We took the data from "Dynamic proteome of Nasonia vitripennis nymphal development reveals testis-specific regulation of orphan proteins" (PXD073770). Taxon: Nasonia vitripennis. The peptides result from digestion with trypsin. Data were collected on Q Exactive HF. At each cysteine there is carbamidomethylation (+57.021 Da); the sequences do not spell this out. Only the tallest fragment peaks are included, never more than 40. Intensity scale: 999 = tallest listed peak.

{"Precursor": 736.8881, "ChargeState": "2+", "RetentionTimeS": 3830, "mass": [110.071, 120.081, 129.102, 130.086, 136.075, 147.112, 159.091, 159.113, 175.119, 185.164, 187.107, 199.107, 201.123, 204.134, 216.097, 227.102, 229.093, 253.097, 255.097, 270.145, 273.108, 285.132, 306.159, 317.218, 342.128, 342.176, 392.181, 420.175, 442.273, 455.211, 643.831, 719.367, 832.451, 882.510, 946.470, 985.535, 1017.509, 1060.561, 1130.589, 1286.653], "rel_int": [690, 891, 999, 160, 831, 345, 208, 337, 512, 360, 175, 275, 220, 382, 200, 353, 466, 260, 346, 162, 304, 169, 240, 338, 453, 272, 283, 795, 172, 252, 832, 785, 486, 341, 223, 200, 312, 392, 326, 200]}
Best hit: SVPEDLLSQESIR
Confidence in the match: probable, 90%
Modified residues: none
Precursor error: +6.7 ppm
Backbone bonds with an ion: 5 of 12
Protein match: Pre-mRNA-processing factor 19 (A0A7M7Q106)
Protein's organism: Nasonia vitripennis
Neutral mass: 1471.762 Da
Order taken from the database: S1-V2, P3-E4, D5-L6, S8-I12
Annotation:
m/z 159.113: a2
m/z 175.119: y1
m/z 187.107: b2
m/z 342.128: internal PED
m/z 455.211: internal PEDL
m/z 643.831: y11^2+
m/z 719.367: y6
m/z 832.451: y7
m/z 1060.561: y9
m/z 1286.653: y11